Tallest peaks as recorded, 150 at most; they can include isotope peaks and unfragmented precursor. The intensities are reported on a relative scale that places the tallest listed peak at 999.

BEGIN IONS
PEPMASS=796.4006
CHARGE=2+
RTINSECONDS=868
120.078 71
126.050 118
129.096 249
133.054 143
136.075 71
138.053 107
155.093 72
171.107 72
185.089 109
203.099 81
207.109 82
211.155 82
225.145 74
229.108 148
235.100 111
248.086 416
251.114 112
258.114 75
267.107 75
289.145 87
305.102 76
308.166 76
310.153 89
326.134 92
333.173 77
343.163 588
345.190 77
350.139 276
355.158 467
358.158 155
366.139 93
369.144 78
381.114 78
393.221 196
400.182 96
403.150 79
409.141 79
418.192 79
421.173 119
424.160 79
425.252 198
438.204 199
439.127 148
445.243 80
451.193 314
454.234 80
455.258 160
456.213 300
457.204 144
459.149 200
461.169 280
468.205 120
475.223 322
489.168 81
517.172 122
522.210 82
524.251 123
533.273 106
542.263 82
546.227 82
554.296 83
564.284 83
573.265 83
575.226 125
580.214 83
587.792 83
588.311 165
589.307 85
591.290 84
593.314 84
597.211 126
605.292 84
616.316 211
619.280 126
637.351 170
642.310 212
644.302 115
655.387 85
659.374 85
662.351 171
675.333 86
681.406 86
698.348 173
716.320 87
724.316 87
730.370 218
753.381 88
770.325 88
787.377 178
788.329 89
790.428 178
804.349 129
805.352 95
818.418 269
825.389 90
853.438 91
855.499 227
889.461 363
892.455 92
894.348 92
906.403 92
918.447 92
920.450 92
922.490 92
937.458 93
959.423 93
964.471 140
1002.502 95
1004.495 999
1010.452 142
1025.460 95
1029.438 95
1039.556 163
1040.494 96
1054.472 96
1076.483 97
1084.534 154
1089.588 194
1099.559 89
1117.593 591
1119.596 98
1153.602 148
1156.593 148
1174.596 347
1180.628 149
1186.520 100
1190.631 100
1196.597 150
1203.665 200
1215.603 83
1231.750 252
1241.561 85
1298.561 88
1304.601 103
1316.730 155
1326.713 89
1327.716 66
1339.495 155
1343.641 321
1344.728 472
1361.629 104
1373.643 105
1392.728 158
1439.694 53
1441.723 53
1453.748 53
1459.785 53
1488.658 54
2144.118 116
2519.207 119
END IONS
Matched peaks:
  248.086 y2
  343.163 y3-H2O
  350.139 internal YAD
  400.182 y4-H2O
  418.192 y4
  425.252 b4
  445.243 b8^2+
  451.193 internal TYAD
  456.213 internal PQET
  457.204 y5-H2O
  475.223 y5
  554.296 b5
  587.792 b11^2+
  588.311 y6
  589.307 y6 M+1
  616.316 b12^2+
  619.280 internal PQETY
  637.351 b6-H2O
  730.370 b14^2+
  787.377 precursor-H2O^2+
  790.428 a7
  818.418 b7
  889.461 b8
  937.458 y9
  1004.495 b9
  1089.588 a10
  1099.559 b10-H2O
  1117.593 b10
  1156.593 b11-H2O
  1174.596 b11
  1326.713 b13-H2O
  1327.716 b13-H2O M+1
  1344.728 b13
  1441.723 b14-H2O
Candidate: KAPQETYADIGGLDN (0.99)
Modifications: none
Elemental formula: C68H106N18O26
Explained intensity: 38%
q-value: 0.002
From protein: 26S proteasome regulatory subunit 4 (PSMC1, P62191)
Protein's organism: Homo sapiens
Observed mass: 1590.787 Da
Order not fixed by the main ion series: K1-Q4

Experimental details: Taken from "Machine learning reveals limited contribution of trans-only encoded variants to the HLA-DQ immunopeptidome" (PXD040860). Sample: Homo sapiens. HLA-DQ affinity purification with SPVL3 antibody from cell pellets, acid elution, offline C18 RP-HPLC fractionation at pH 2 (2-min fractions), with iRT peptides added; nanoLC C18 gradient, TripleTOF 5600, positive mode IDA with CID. Experimental condition: run type: fraction series; strain: IHW09061; material: HLA-homozygous B lymphoblastoid cells; medium: RPMI with 15% fetal bovine serum and sodium pyruvate; extract: HLA-DQ-bound peptides (SPVL3 antibody affinity eluate); fraction: RP-HPLC fraction 19. The peptides were not produced by a protease digestion step. Tandem mass spectra were obtained on TripleTOF 5600.